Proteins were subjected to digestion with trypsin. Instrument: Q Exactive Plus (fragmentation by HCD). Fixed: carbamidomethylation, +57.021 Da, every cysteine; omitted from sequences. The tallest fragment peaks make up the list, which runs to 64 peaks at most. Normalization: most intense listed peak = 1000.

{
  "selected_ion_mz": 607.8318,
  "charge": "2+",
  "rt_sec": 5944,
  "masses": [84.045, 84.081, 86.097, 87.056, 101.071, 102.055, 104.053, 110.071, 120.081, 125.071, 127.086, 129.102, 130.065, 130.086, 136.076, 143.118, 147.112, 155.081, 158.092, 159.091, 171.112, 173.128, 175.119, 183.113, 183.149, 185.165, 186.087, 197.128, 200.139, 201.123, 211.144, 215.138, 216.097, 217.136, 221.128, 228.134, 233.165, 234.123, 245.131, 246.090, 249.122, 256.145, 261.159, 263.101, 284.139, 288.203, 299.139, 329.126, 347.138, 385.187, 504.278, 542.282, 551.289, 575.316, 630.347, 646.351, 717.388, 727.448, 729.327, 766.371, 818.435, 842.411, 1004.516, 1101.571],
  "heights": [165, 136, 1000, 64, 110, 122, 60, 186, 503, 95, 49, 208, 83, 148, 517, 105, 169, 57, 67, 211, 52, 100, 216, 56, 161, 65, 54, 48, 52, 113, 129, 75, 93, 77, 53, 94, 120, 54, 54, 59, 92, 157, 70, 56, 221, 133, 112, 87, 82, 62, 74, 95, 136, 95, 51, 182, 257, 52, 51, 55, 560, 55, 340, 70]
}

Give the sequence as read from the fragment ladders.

The precursor sits at m/z 607.8318 with charge 2+, so the neutral mass is 1213.649 Da.

y series, C-terminal end first, starting from the mass of water plus a proton (19.018):
y1 175.119: +156.101 = R
y2 288.203: +113.084 = L/I
y4 504.278: +216.075 = possibly D + T, or E + S
y5 575.316: +71.038 = A
y6 646.351: +71.035 = A
y7 717.388: +71.037 = A
y8 818.435: +101.047 = T
y9 1004.516: +186.081 = W
y10 1101.571: +97.055 = P
Spacing between the final y ion and MH+: 113.09 = L/I

So far the sequence reads LPWTAAA<gap 216.075>LR, with masses in place of the unread parts. Any L could be I.

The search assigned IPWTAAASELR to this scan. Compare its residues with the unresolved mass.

SE weighs 216.075, for the gap of 216.075.
The peptide's calculated mass is 1213.646 Da.

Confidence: 0.99
Fragment annotation:
84.045 → Imm-E-H2O
86.097 → Imm-L/I
102.055 → Imm-E
158.092 → y1-NH3
159.091 → Imm-W
175.119 → y1
183.149 → a2
211.144 → b2
256.145 → internal PW-CO
284.139 → internal PW
288.203 → y2
385.187 → internal PWT
504.278 → y4
542.282 → y10-H2O^2
551.289 → y10^2
575.316 → y5
646.351 → y6
717.388 → y7
818.435 → y8
1004.516 → y9
1101.571 → y10